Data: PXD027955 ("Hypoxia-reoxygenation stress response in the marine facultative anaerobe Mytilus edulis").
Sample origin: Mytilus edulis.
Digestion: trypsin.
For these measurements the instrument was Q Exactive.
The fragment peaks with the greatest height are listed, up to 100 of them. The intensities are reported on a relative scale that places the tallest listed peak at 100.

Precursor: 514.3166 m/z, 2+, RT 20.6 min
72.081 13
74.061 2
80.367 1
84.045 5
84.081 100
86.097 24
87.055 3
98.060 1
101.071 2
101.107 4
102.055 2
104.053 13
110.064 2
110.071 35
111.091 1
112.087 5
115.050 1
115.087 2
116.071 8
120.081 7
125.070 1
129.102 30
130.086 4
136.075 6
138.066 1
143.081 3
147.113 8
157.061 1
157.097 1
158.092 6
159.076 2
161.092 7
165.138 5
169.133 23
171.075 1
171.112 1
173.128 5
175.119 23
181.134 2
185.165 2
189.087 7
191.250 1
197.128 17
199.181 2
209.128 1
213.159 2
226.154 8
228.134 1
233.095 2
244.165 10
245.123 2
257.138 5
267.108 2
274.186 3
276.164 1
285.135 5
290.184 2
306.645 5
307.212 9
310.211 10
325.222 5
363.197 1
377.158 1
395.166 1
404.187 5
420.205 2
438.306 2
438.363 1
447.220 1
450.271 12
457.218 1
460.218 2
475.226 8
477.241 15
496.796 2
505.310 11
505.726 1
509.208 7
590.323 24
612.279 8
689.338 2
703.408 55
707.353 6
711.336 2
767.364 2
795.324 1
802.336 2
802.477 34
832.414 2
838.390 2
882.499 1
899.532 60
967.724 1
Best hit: KPVLINTSR, probability 99%
Molecular formula: C45H82N14O13
Calculated mass: 1026.6186 Da
Explained intensity: 67%
Protein match: Glyoxylate reductase/hydroxypyruvate reductase (MEDL_9435, A0A8S3QIS5)
Position in protein: 230-238
Species: Mytilus edulis
Ion assignments:
m/z 84.081: immonium K-NH3
m/z 899.532: y8+
m/z 703.408: y6+
m/z 802.477: y7+
m/z 590.323: y5+
m/z 86.097: immonium L/I
m/z 169.133: internal-PV-CO
m/z 175.119: y1+
m/z 197.128: internal-PV
m/z 477.241: y4+
m/z 72.081: immonium V
m/z 450.271: y8++
m/z 505.310: precursor-H2O++
m/z 310.211: internal-PVL
m/z 307.212: b3-H2O+
m/z 226.154: b2+
m/z 161.092: internal-TS-CO
m/z 189.087: internal-TS
m/z 158.092: y1-NH3+
m/z 325.222: b3+
m/z 112.087: immonium R-NH3
m/z 101.107: a1+
m/z 87.055: immonium N
m/z 438.306: b4+
m/z 74.061: immonium T
m/z 460.218: y4-NH3+
m/z 245.123: y2-NH3+
m/z 213.159: internal-VL
m/z 185.165: internal-VL-CO
m/z 171.075: internal-TS-H2O
m/z 228.134: internal-IN
m/z 882.499: y8-NH3+
m/z 363.197: y3+
m/z 209.128: b2-NH3+